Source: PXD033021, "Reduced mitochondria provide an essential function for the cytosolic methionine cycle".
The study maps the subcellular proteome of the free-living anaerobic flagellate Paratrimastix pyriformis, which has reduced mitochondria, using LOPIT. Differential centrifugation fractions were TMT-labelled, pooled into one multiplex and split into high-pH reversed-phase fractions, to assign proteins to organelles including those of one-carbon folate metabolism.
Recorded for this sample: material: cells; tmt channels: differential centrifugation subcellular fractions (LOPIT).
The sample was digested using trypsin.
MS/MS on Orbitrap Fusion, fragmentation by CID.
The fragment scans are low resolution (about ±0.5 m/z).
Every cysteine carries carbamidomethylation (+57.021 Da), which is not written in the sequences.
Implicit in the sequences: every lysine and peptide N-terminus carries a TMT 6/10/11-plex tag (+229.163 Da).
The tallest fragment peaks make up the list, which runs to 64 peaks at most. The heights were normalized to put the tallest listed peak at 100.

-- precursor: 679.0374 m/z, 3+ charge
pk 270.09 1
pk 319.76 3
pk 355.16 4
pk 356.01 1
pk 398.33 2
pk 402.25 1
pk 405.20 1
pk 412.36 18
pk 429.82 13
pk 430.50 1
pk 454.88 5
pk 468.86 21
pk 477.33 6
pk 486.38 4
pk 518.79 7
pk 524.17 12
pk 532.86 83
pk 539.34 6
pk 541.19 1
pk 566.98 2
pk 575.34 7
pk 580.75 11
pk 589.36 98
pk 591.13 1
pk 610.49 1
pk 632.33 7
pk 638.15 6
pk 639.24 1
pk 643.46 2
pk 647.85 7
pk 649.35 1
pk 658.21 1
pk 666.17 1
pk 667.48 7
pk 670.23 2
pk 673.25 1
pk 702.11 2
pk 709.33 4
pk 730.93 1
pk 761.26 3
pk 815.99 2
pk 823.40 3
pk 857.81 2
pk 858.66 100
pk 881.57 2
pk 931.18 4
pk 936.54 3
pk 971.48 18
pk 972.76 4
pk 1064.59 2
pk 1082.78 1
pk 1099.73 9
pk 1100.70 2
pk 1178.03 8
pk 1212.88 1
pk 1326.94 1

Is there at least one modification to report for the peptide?
None.

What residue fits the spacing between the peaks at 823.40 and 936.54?
Difference 113.14, in line with leucine or isoleucine (L/I) (residue mass 113.08).

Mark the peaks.
319.76 (b4 2+); 355.16 (b5 2+); 412.36 (b6 2+); 429.82 (y8 2+); 468.86 (b7 2+); 477.33 (y9-H2O 2+); 486.38 (y9 2+); 524.17 (b8-H2O 2+ or b8-NH3 2+); 532.86 (b8 2+); 539.34 (b3); 575.34 (y5); 580.75 (b9-H2O 2+ or b9-NH3 2+); 589.36 (b9 2+); 632.33 (y6); 709.33 (b5); 761.26 (y7); 823.40 (b6); 858.66 (y8); 931.18 (b16 2+); 936.54 (b7); 971.48 (y9); 1064.59 (b8); 1099.73 (y10); 1100.70 (y10 13C)

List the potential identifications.
GDHVANLQLPEGGLMVR - firm, 99%

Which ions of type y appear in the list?
y5, y6, y7, y8, y9 and y10.

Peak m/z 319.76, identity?
m/z 319.76, ion b4 2+, the first 4 residues (GDHV), charge 2+.